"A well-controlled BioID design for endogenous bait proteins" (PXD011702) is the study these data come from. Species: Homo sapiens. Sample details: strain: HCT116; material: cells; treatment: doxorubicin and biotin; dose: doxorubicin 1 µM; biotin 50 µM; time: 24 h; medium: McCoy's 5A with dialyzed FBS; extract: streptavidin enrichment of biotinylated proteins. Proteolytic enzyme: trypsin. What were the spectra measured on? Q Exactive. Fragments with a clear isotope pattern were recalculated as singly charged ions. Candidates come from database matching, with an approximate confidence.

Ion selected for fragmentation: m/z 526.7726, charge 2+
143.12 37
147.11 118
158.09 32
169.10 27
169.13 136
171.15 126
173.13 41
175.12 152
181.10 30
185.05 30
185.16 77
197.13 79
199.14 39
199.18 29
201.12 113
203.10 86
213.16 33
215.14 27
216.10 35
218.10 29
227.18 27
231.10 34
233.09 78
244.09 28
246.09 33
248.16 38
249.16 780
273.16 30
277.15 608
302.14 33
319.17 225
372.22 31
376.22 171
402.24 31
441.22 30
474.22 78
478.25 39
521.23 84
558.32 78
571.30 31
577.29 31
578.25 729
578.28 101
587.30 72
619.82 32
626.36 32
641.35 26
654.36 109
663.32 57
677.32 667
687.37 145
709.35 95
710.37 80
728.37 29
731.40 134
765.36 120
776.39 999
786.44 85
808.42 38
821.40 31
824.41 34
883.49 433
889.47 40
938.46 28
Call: YIVVGSDSGR (prob. 99%)
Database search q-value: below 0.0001 | Taxon: Homo sapiens | Residues whose order the peaks leave open: S6-D7
Interpreted peaks: 158.09 y1-NH3 | 171.15 internal-VV-CO | 175.12 y1 | 185.16 internal-IV-CO | 199.14 internal-VV | 213.16 internal-IV | 249.16 a2 | 277.15 b2 | 319.17 y3 | 376.22 b3 | 521.23 y5 | 578.25 y6 | 677.32 y7 | 776.39 y8 | 821.40 b8 | 889.47 y9